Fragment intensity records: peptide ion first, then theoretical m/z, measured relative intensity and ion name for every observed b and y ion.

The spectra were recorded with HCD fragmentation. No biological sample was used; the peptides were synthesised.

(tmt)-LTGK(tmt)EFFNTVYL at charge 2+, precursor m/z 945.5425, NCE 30
295.165	6	y2
343.254	7	b1
444.302	2	b2
567.850	5	b6(2+)
641.384	9	b7(2+)
698.405	18	b8(2+)
748.929	69	b9(2+)
798.464	100	b10(2+)
879.995	53	b11(2+)
1281.761	3	b7
1389.762	3	y9
1395.804	3	b8

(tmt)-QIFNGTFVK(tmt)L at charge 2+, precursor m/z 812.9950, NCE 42
358.229	100	b1
471.313	39	b2
489.360	32	y2
588.428	12	y3
618.381	19	b3
732.424	10	b4
735.497	8	y4
789.446	9	b5
890.493	13	b6
893.566	12	y6
1007.609	7	y7
1037.562	8	b7
1154.677	9	y8

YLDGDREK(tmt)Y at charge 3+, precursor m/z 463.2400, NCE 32
182.081	5	y1
277.155	4	b2
412.745	12	y4(2+)
498.769	60	y6(2+)
539.339	7	y2
556.283	100	y7(2+)
603.819	3	b8(2+)
612.825	41	y8(2+)
668.382	8	y3

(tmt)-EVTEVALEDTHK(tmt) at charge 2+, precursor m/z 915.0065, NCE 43
359.213	100	b1
376.276	61	y1
458.281	38	b2
513.335	31	y2
559.329	29	b3
614.382	33	y3
688.371	71	b4
729.409	11	y4
787.440	30	b5
858.477	33	b6
971.536	10	y6
1042.573	5	y7
1100.604	4	b8
1141.641	3	y8
1215.631	8	b9
1316.678	1	b10
1371.732	2	y10

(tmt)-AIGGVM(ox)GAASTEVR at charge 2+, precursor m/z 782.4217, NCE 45
175.119	58	y1
274.187	64	y2
301.207	100	b1
403.230	16	y3
414.291	27	b2
471.313	15	b3
504.278	13	y4
528.334	32	b4
591.310	3	y5
627.403	22	b5
662.347	4	y6
733.384	4	y7
790.405	9	y8
831.460	2	b7

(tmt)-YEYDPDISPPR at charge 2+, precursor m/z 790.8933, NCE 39
175.119	14	y1
272.172	7	y2
369.224	30	y3
393.234	21	b1
456.257	11	y4
522.276	30	b2
569.341	77	y5
684.367	2	y6
685.339	11	b3
781.420	100	y7
800.366	72	b4
896.447	2	y8
897.419	1	b5
1012.446	25	b6
1059.510	2	y9
1125.530	2	b7
1188.553	2	y10
1212.562	2	b8

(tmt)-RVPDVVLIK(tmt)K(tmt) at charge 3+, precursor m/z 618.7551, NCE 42
349.213	69	b4(2+)
367.270	5	y2(2+)
376.276	100	y1
386.271	91	b1
398.748	10	b5(2+)
423.812	15	y3(2+)
448.282	18	b6(2+)
480.355	28	y4(2+)
485.340	16	b2
504.824	10	b7(2+)
529.889	13	y5(2+)
579.423	50	y6(2+)
582.393	3	b3
636.936	4	y7(2+)
685.463	32	y8(2+)
697.419	83	b4
733.534	22	y2
734.997	9	y9(2+)
739.995	10	b9(2+)
796.488	11	b5
846.618	21	y3
895.556	11	b6
959.702	16	y4
1008.640	10	b7
1058.770	7	y5
1121.724	6	b8
1157.839	3	y6

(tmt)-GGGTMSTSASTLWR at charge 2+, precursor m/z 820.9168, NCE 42
175.119	100	y1
287.192	17	b1
344.213	10	b2
361.198	20	y2
401.235	8	b3
474.282	20	y3
502.282	28	b4
575.330	19	y4
633.323	42	b5
662.362	7	y5
720.355	22	b6
733.399	6	y6
820.431	16	y7
821.402	27	b7
908.435	12	b8
979.472	11	b9
1066.504	7	b10
1139.551	8	y10

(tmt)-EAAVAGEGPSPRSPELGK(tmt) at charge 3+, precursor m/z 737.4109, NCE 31
359.213	13	b1
376.276	3	y1
386.742	2	y5(2+)
430.250	9	b2
433.297	6	y2
501.287	12	b3
546.381	8	y3
556.835	6	y8(2+)
600.355	12	b4
648.877	4	y10(2+)
671.393	10	b5
675.424	1	y4
676.362	11	b12(2+)
677.388	100	y11(2+)
719.878	7	b13(2+)
728.414	6	b6
741.909	2	y12(2+)
770.420	9	y13(2+)
772.477	16	y5
805.939	15	y14(2+)
832.926	11	b15(2+)
855.473	10	y15(2+)
857.457	41	b7
859.509	10	y6
889.468	2	b16(2+)
890.991	12	y16(2+)
914.478	7	b8
926.510	24	y17(2+)
1098.563	7	b10
1199.695	1	y9
1353.769	1	y11

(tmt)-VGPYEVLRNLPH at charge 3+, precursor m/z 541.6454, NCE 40
156.077	31	y1
253.130	24	y2
329.239	12	b1
386.260	51	b2
424.759	2	y7(2+)
483.313	6	b3
572.340	48	b8(2+)
619.338	2	y10(2+)
629.361	100	b9(2+)
636.358	5	y5
646.376	19	b4
647.849	1	y11(2+)
685.903	19	b10(2+)
734.430	2	b11(2+)
749.442	7	y6
775.419	24	b5
848.510	5	y7
874.487	7	b6
977.553	4	y8
987.571	3	b7
1140.616	2	y9
1237.669	1	y10
1294.690	1	y11

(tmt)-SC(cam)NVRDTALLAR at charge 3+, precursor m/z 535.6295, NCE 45
175.119	100	y1
246.156	9	y2
317.202	16	b1
359.240	12	y3
423.726	3	b5(2+)
472.324	10	y4
477.233	21	b2
481.240	12	b6(2+)
507.806	2	y9(2+)
531.764	15	b7(2+)
543.361	11	y5
567.282	23	b8(2+)
591.276	35	b3
623.824	10	b9(2+)
644.409	25	y6
680.366	4	b10(2+)
690.344	12	b4
715.885	2	b11(2+)
759.436	21	y7
1062.520	5	b7
1133.557	2	b8
1246.641	3	b9

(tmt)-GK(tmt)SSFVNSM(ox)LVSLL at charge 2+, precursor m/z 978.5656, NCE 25
245.186	1	y2
589.850	2	b7(2+)
633.366	2	b8(2+)
706.884	14	b9(2+)
763.426	42	b10(2+)
812.960	100	b11(2+)
856.476	54	b12(2+)
913.018	34	b13(2+)
965.582	2	b5
1064.651	4	b6
1178.693	2	b7
1412.761	1	b9